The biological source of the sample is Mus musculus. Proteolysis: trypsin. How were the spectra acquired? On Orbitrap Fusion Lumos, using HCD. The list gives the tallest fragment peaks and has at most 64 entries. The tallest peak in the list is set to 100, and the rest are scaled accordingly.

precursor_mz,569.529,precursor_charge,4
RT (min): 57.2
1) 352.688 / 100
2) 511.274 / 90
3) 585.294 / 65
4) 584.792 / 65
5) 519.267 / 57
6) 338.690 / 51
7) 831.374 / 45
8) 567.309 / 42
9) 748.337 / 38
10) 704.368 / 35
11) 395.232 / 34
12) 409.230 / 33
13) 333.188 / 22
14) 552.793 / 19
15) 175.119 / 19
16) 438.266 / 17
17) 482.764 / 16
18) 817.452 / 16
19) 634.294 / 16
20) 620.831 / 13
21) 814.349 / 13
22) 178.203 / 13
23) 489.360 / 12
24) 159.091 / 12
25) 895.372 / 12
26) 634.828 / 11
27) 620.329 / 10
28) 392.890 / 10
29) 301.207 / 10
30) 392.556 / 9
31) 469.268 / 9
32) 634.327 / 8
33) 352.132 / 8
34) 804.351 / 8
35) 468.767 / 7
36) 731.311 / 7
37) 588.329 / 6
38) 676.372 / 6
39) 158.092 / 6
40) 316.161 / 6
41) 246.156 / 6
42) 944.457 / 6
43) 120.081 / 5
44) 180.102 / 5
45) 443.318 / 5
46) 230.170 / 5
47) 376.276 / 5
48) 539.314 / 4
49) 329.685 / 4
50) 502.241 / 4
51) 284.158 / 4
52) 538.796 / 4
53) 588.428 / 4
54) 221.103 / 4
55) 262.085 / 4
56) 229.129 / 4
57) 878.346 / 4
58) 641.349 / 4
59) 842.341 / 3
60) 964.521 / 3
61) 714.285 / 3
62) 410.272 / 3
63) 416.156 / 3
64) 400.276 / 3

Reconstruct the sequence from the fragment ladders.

With m/z 569.529 and charge 4+, the precursor has a neutral mass of 2274.087 Da.

y series, read from the C-terminus, beginning at water plus a proton (19.018):
y1 175.119: +156.101 = R
y2 246.156: +71.037 = A
y3 333.188: +87.032 = S
y4 519.267: +186.079 = W
y5 634.294: +115.027 = D
y6 748.337: +114.043 = N
y7 895.372: +147.035 = M(+15.99)
What is left from the last y ion to MH+: 1379.72 = an open gap

b ladder from the N-terminus, baseline proton = 1.007:
b1 301.207: +300.200 = A with the terminal +229.16
b2 438.266: +137.059 = H
b3 567.309: +129.043 = E
b4 704.368: +137.059 = H
b5 817.452: +113.084 = L/I
b6 964.521: +147.069 = F

Joining the ladders at b 964.521 and y 895.372: 416.21 = an open gap

The steps fix [+229.1629]-AHEHLF<416.21>M[+15.9949]NDWSAR, where a mass stands for residues that they leave open. I and L are not distinguished.

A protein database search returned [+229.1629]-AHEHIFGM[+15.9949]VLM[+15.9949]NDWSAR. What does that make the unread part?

GM[+15.9949]VL weighs 416.209, for the gap of 416.21.
Whole peptide: calculated 2274.088 Da, measured 2274.087.

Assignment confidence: very strong
Marked peaks: 120.081: imm(F), 158.092: y1-17, 159.091: imm(W), 175.119: y1, 229.129: y2-17, 230.170: cleaved tag, 246.156: y2, 262.085: M[+15.9949]N internal, 284.158: b3^2, 301.207: b1, 316.161: y3-17, 333.188: y3, 352.132: FGM[+15.9949] internal, 352.688: b4^2, 409.230: b5^2, 410.272: a2, 416.156: NDW internal, 438.266: b2, 482.764: b6^2, 502.241: y4-17, 511.274: b7^2, 519.267: y4, 539.314: a3, 567.309: b3, 584.792: b8^2, 585.294: b8^2+i, 634.294: y5, 634.327: b9^2, 634.828: b9^2+i, 676.372: a4, 704.368: b4, 731.311: y6-17, 748.337: y6, 817.452: b5, 831.374: y7-64, 878.346: y7-17, 895.372: y7, 944.457: y8-64, 964.521: b6